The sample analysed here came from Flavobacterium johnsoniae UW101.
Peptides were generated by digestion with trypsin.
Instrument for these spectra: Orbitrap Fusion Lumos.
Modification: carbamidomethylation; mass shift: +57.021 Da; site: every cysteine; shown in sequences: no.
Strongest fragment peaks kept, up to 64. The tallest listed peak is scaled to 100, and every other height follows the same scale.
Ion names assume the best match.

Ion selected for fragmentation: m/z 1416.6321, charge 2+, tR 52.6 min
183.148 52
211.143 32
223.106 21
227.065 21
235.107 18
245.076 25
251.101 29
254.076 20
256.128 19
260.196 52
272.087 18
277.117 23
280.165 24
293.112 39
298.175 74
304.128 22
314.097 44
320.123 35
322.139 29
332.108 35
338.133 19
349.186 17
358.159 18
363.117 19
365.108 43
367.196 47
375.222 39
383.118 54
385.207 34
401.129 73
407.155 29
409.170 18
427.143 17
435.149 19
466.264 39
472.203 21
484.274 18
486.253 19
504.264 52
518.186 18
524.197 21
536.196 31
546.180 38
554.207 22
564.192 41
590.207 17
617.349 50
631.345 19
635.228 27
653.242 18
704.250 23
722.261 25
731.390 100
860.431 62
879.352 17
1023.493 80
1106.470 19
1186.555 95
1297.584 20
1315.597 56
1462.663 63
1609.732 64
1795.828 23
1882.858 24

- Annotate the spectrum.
  - 260.196: y2
- 375.222: y3
- 504.264: y4
- 617.349: y5
- 731.390: y6
- 860.431: y7
- 1023.493: y8
- 1186.555: y9
- 1315.597: y10
- 1462.663: y11
- 1609.732: y12
- 1795.828: y14
- 1882.858: y15
- 245.076: b2
- 332.108: b3
- 653.242: b6
- 486.253: y4-H2O
- 1297.584: y10-H2O
- 227.065: b2-H2O
- 314.097: b3-H2O
- 401.129: b4-H2O
- 564.192: b5-H2O
- 635.228: b6-H2O
- 722.261: b7-H2O
- 183.148: int. PI-CO
- 211.143: int. PI
- 223.106: int. SY-CO
- 235.107: int. YA
- 251.101: int. SY
- 256.128: int. ASP
- 277.117: int. FE
- 280.165: int. SPI-H2O
- 293.112: int. EY
- 298.175: int. SPI
- 304.128: int. SYA-H2O
- 320.123: int. SSY-H2O
- 322.139: int. SYA
- 338.133: int. SSY
- 358.159: int. LED
- 385.207: int. SPIS
- 407.155: int. YEN
- 409.170: int. SSYA
- 472.203: int. NLED
- 484.274: int. PISSV
- 631.345: int. PISSVF

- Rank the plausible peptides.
  EDSSYASPISSVFFEYYENLEDLK, probability 99%

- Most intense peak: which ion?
  The ion y6 accounts for m/z 731.390: the last 6 residues (NLEDLK), charge 1+.

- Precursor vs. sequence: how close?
  The calculated value is m/z 1416.6424, and the resulting error is -7.2 ppm.